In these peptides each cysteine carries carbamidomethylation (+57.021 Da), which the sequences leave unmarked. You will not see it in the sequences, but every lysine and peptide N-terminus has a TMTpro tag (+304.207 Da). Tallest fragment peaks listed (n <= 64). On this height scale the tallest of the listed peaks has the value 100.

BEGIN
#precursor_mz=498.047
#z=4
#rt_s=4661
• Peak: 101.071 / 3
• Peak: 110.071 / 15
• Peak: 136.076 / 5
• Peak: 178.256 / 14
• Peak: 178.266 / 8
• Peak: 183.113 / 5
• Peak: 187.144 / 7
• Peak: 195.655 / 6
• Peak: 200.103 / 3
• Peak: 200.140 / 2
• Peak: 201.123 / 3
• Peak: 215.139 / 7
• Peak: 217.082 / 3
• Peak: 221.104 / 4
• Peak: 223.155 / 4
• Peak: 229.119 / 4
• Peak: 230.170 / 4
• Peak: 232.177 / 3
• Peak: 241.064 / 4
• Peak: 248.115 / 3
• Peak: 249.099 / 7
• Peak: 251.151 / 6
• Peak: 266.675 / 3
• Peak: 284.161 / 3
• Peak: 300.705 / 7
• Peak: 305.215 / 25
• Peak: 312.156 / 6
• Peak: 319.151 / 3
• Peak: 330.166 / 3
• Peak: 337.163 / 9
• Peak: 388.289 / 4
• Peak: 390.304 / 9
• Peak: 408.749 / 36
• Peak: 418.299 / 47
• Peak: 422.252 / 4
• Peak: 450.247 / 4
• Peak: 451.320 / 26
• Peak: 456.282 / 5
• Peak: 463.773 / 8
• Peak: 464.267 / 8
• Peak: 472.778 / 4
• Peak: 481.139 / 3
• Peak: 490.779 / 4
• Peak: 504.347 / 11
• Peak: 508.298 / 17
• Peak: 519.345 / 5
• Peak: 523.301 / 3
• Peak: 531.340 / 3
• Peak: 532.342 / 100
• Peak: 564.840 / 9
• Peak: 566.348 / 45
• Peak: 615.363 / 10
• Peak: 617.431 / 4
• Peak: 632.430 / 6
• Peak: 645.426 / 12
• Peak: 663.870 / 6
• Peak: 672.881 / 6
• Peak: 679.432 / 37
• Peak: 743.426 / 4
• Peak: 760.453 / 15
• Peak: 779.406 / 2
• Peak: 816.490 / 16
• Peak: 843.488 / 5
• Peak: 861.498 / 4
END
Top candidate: LNLDTLAQHLDK, probability 0.99
Modifications: only the fixed ones; Calculated monoisotopic mass: 1988.1552 Da; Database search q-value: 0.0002; Stretches of unproven order: none
Peak assignments: immonium Q (101.071); immonium H (110.071); int(TL-CO) (187.144); int(AQ) (200.103); int(LD-CO) (201.123); int(TL) (215.139); int(DT) (217.082); int(HL-CO) (223.155); int(LD) (229.119); int(HL) (251.151); intact tag (305.215); int(LDT-H2O) (312.156); int(LDT) (330.166); int(AQH) (337.163); a1 (390.304); y4²⁺ (408.749); b1 (418.299); int(LAQH) (450.247); y1 (451.320); y5-H2O²⁺ (463.773); y5-NH3²⁺ (464.267); y5²⁺ (472.778); a2 (504.347); y6²⁺ (508.298); b2 (532.342); y7²⁺ (564.840); y2 (566.348); y8²⁺ (615.363); a3 (617.431); b3 (645.426); y9-H2O²⁺ (663.870); y9²⁺ (672.881); y3 (679.432); b4-NH3 (743.426); b4 (760.453); y4 (816.490); b5-H2O (843.488); b5 (861.498)

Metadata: This sample is of Mus musculus origin. Experimental condition: material: heart. Enzymatic digestion was performed using trypsin. Instrument: Orbitrap Fusion Lumos; fragmentation: HCD.